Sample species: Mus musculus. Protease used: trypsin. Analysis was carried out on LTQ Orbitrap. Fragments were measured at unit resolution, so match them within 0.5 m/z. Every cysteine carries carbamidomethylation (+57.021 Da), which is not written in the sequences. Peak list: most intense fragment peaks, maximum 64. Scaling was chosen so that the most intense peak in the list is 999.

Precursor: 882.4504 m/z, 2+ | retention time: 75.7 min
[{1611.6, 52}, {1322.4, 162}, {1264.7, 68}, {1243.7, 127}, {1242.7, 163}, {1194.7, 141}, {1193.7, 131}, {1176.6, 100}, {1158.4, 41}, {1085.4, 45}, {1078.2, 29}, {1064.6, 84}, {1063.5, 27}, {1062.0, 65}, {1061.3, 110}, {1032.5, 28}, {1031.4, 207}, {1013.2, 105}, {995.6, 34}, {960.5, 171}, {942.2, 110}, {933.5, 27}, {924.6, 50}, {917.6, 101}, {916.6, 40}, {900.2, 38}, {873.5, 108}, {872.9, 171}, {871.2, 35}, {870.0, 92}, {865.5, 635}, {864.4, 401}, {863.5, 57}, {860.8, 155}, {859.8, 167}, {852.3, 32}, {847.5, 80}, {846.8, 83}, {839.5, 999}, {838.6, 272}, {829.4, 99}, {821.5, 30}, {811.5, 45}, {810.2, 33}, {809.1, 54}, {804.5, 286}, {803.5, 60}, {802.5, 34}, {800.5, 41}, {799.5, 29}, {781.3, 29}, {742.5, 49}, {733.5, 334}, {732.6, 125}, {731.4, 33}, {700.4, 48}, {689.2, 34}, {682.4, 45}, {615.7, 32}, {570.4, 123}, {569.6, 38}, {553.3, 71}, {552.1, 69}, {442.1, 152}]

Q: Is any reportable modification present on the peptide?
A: Yes. Present: a heavy SILAC label on K15.

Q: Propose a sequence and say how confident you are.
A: LALTTAEFLAYQCEK(+6) [secure, 99%]

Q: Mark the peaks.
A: y(3) 442.1 | y(4) 570.4 | y(5) 733.5 | y(6) 804.5 | y(7) 917.6 | y(8) 1064.6 | y(9) 1193.7 | y(10) 1264.7 | b(7) 700.4 | b(8) 847.5 | b(9) 960.5 | b(10) 1031.4 | b(11) 1194.7 | b(7)-H2O 682.4 | b(8)-H2O 829.4 | y(9)-NH3 or b(11)-H2O 1176.6 | precursor-H2O++ 873.5 | b(10) 13C 1032.5

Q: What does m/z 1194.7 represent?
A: Identity of m/z 1194.7: b(11) - the first 11 residues (LALTTAEFLAY), charge 1+.

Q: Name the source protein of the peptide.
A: V-type proton ATPase subunit B, kidney isoform (Atp6v1b1, Q91YH6), residues 271 to 285; it is shared, with other genes numbering 1.

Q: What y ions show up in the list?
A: y3, y4, y5, y6, y7, y8, y9 and y10.